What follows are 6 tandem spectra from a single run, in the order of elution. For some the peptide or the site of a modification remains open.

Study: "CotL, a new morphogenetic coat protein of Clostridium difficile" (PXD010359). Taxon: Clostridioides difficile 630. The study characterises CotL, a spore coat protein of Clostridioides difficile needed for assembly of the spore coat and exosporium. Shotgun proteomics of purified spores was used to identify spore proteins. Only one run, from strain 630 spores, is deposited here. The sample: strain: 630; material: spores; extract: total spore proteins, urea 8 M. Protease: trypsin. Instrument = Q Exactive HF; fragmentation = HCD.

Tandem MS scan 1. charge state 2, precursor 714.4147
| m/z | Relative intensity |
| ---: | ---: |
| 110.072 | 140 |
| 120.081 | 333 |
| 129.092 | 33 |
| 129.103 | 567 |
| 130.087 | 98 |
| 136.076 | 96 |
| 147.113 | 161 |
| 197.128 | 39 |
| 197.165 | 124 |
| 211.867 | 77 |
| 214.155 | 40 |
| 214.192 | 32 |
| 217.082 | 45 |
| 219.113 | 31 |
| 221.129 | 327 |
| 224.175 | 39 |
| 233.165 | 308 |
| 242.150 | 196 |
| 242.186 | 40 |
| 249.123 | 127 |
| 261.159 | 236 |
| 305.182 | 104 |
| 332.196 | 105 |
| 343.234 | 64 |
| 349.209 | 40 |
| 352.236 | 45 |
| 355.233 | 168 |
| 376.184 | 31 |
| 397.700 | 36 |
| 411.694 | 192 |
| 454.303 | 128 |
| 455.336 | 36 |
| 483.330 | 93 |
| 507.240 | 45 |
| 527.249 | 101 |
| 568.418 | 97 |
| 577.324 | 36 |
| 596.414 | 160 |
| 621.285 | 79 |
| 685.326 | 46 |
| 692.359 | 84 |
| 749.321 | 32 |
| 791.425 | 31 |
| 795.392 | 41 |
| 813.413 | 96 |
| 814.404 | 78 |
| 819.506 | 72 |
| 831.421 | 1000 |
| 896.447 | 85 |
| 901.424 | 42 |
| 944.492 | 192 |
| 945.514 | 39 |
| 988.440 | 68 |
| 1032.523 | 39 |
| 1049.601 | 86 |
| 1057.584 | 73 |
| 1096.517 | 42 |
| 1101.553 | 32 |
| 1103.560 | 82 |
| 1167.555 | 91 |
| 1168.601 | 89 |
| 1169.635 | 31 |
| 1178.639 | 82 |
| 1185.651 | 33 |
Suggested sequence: KLQLIPLNSDGTK with an M+1 precursor
Match confidence: 99%
Mods: none
Protein match: Exported protein (CD630_01110, Q18CJ9)
Precursor neutral mass: 1426.815 Da (M+1 peak)
What each peak is: 147.11 y1; 305.18 y3; 507.24 y5; 621.29 y6; 831.42 y8; 1057.58 y10; 1185.65 y11; 242.19 b2; 483.33 b4; 596.41 b5; 129.10 y1-H2O; 130.09 y1-NH3; 813.41 y8-H2O; 814.40 y8-NH3; 224.18 b2-H2O; 352.24 b3-H2O; 214.19 a2; 455.34 a4; 568.42 a5; 355.23 internal LQL; 527.25 internal PLNSD

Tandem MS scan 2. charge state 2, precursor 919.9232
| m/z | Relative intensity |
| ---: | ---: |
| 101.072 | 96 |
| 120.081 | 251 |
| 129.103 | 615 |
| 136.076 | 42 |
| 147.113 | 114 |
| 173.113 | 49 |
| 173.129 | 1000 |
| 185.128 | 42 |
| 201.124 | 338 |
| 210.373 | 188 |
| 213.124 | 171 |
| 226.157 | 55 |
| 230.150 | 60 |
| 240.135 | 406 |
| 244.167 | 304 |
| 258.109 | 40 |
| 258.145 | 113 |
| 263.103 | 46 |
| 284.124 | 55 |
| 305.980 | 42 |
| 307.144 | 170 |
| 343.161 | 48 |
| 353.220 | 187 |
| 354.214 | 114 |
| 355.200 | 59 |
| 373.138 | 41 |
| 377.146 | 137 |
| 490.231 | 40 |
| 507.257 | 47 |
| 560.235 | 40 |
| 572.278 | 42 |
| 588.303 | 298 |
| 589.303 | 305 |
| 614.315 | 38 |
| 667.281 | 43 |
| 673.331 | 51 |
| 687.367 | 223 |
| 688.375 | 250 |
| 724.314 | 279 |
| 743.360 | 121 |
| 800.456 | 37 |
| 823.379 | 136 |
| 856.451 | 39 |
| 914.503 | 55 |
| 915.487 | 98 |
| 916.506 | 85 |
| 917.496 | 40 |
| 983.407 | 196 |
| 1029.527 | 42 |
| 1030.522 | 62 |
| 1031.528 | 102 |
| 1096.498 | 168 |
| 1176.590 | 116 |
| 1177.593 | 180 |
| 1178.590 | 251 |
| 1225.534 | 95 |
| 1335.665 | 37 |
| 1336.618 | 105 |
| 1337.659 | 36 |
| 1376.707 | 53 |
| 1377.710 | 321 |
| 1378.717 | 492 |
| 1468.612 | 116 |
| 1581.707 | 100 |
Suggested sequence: (+57.02)-VTIDQELC(+57.02)VGC(+57.02)TVC(+57.02)K
Match confidence: 70%
Precursor neutral mass: 1837.832 Da
What each peak is: 147.11 y1; 307.14 y2; 507.26 y4; 667.28 y5; 724.31 y6; 823.38 y7; 983.41 y8; 1096.50 y9; 1225.53 y10; 1468.61 y12; 1581.71 y13; 258.15 b2; 614.32 b5; 743.36 b6; 856.45 b7; 490.23 y4-NH3; 240.14 b2-H2O; 353.22 b3-H2O; 129.10 a1; 230.15 a2; 373.14 internal DQE; 101.07 Q immonium

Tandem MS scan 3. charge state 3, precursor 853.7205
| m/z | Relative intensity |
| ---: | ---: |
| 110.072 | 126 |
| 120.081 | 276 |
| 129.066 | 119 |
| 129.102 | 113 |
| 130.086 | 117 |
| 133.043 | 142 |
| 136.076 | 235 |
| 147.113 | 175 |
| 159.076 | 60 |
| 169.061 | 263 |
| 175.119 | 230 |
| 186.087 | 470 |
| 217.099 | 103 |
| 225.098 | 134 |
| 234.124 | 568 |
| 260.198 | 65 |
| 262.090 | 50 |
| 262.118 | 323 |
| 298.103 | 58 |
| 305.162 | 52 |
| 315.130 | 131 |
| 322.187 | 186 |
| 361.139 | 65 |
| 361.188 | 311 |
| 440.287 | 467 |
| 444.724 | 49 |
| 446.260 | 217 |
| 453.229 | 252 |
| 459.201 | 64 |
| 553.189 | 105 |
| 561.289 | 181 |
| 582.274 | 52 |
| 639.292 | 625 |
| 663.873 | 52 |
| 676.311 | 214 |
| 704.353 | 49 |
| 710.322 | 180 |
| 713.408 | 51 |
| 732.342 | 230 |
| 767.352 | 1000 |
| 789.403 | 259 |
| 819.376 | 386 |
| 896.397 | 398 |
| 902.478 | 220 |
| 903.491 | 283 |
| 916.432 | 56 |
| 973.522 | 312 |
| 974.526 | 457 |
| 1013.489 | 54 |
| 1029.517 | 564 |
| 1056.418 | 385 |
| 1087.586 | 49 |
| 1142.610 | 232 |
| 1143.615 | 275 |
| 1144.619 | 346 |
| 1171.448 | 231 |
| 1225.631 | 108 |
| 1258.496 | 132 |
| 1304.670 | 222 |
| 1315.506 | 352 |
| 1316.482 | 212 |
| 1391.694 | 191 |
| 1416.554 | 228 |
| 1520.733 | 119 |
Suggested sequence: NFVYAHSPIITGSDC(+57.02)EGAGEMFR with an M+1 precursor
Match confidence: 99%
Mods: carbamidomethylation on C15
Protein match: Asparagine--tRNA ligase (asnC, Q185B5)
Precursor neutral mass: 2558.140 Da (M+1 peak)
What each peak is: 175.12 y1; 322.19 y2; 453.23 y3; 582.27 y4; 639.29 y5; 710.32 y6; 767.35 y7; 896.40 y8; 1056.42 y9; 1171.45 y10; 1258.50 y11; 1315.51 y12; 1416.55 y13; 262.12 b2; 361.19 b3; 732.34 b6; 819.38 b7; 916.43 b8; 1029.52 b9; 1142.61 b10; 305.16 y2-NH3; 1225.63 b11-H2O; 234.12 a2; 704.35 a6; 129.07 internal GA; 159.08 internal TG; 186.09 internal GAG; 225.10 internal HS; 315.13 internal EGAG; 361.14 internal TGSD; 459.20 internal YAHS; 110.07 H immonium; 120.08 F immonium; 133.04 C(cam) immonium; 136.08 Y immonium; 1143.62 b10 13C; 1144.62 b10 13C2

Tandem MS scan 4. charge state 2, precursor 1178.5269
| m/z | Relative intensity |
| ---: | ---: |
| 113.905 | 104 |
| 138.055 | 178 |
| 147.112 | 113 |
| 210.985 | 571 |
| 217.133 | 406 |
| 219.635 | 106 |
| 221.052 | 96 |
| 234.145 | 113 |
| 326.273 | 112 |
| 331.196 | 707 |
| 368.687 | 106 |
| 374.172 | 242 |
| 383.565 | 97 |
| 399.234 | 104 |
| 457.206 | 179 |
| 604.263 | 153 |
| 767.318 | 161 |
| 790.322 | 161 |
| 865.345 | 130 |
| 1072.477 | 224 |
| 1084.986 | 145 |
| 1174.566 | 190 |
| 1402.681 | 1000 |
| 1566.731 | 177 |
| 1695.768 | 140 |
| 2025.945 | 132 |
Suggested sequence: GEPFETEYPMPNFDRVDPSK with an M+1 precursor
Match confidence: 90%
Mods: none
Protein match: Glycine reductase complex component B gamma subunit (Selenocysteine) (grdB, Q185M3)
Precursor neutral mass: 2355.039 Da (M+1 peak)
What each peak is: 147.11 y1; 234.15 y2; 331.20 y3; 1174.57 y10; 1402.68 y12; 1084.99 y18++; 790.32 b7; 374.17 internal EPF; 604.26 internal PFETE; 767.32 internal PFETEY

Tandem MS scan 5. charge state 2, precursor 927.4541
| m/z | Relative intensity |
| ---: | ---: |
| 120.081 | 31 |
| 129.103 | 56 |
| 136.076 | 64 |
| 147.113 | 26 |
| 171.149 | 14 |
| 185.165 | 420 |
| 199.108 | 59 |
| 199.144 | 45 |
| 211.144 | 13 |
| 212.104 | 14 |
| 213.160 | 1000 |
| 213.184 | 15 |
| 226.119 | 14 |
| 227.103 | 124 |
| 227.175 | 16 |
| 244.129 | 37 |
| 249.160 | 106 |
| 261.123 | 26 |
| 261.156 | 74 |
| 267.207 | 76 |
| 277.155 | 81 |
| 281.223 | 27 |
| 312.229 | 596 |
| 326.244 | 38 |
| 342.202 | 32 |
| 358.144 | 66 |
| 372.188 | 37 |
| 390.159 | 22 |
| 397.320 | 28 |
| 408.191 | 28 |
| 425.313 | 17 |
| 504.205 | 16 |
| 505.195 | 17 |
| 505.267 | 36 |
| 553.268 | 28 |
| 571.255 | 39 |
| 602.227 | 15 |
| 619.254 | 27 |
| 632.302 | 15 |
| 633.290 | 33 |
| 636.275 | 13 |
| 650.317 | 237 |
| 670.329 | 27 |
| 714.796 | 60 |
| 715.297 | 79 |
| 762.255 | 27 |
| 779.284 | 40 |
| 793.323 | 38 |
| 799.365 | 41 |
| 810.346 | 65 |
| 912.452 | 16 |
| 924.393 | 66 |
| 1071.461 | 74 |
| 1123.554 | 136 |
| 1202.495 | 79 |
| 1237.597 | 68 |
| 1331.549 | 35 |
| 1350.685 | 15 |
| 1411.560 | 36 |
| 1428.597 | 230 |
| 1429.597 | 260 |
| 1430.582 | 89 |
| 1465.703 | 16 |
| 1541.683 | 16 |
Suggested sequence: IVVLPEMFNC(+57.02)PYENK with an M+1 precursor
Match confidence: 99%
Mods: carbamidomethylation on C10
Protein match: Carbon-nitrogen hydrolase (CD630_04870, Q188T2)
Precursor neutral mass: 1852.894 Da (M+1 peak)
What each peak is: 147.11 y1; 261.16 y2; 553.27 y4; 650.32 y5; 810.35 y6; 924.39 y7; 1071.46 y8; 1202.50 y9; 1331.55 y10; 1428.60 y11; 714.80 y11++; 1541.68 y12; 213.16 b2; 312.23 b3; 425.31 b4; 129.10 y1-H2O; 244.13 y2-NH3; 372.19 y3-H2O; 632.30 y5-H2O; 633.29 y5-NH3; 793.32 y6-NH3; 1411.56 y11-NH3; 185.17 a2; 397.32 a4; 171.15 internal VV-CO; 199.11 internal PE-CO; 199.14 internal VV; 211.14 internal LP; 227.10 internal PE; 261.12 internal PY; 358.14 internal PEM; 619.25 internal PEMFN; 779.28 internal PEMFNC(+57.02); 120.08 F immonium; 136.08 Y immonium; 715.30 y11++ 13C; 1429.60 y11 13C

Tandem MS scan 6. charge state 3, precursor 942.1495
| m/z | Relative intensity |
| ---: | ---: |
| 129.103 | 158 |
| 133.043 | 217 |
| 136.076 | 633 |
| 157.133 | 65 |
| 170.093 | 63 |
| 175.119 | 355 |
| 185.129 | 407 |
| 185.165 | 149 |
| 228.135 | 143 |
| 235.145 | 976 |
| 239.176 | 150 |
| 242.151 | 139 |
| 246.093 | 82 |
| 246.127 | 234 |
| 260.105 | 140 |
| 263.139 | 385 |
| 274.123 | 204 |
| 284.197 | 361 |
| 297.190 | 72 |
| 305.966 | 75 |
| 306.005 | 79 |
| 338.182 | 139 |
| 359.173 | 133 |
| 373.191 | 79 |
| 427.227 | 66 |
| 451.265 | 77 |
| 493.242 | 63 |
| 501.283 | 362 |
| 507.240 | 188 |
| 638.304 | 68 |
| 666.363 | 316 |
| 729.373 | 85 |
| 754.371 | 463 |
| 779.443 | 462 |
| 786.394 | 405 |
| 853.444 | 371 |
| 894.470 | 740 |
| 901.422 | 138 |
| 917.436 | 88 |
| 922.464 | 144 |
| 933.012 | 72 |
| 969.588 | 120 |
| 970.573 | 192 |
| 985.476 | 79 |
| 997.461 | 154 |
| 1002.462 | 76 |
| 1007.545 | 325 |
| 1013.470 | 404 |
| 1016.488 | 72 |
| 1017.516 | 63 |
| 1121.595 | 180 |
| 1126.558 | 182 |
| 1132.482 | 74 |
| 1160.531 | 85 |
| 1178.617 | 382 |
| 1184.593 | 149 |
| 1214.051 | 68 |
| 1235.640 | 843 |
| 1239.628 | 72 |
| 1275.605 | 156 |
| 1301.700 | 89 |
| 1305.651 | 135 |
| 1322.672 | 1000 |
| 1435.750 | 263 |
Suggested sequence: YVPAKDENVVC(+57.02)IISGGNIDINTLYR with an M+1 precursor
Match confidence: 99%
Mods: carbamidomethylation on C11
Protein match: L-threonine dehydratase catabolic TdcB (tdcB, Q182J9)
Precursor neutral mass: 2823.427 Da (M+1 peak)
What each peak is: 175.12 y1; 338.18 y2; 451.27 y3; 666.36 y5; 779.44 y6; 894.47 y7; 1007.55 y8; 1121.60 y9; 1178.62 y10; 1235.64 y11; 1322.67 y12; 1435.75 y13; 263.14 b2; 917.44 b8; 1275.61 b11; 638.30 b11++; 1305.65 y12-NH3; 786.39 b14-NH3++; 235.15 a2; 228.14 internal NI; 246.13 internal C(+57.02)I-CO; 260.11 internal VC(+57.02); 274.12 internal C(+57.02)I; 297.19 internal PAK; 359.17 internal VVC(+57.02); 373.19 internal VC(+57.02)I; 133.04 C(cam) immonium; 136.08 Y immonium